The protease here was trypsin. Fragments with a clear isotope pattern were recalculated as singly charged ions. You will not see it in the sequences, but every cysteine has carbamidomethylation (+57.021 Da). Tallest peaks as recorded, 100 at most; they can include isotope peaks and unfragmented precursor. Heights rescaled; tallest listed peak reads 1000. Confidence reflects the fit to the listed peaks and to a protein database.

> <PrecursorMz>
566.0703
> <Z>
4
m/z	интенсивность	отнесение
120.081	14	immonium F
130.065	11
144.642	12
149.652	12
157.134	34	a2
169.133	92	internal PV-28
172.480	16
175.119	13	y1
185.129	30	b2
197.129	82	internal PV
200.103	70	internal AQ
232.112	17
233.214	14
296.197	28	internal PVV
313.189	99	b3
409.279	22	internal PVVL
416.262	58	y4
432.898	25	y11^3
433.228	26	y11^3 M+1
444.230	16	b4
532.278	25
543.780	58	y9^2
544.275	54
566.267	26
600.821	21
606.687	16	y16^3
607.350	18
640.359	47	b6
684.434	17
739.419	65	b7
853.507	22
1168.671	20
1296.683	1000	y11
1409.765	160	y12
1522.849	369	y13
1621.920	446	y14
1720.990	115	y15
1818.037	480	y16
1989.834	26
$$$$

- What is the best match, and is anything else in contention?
  #1 IAQMPVVLIPIHFDRDAAVR [99%]

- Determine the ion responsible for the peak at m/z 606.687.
  The m/z 606.687 peak is y16^3, meaning the last 16 residues (PVVLIPIHFDRDAAVR), charge 3+.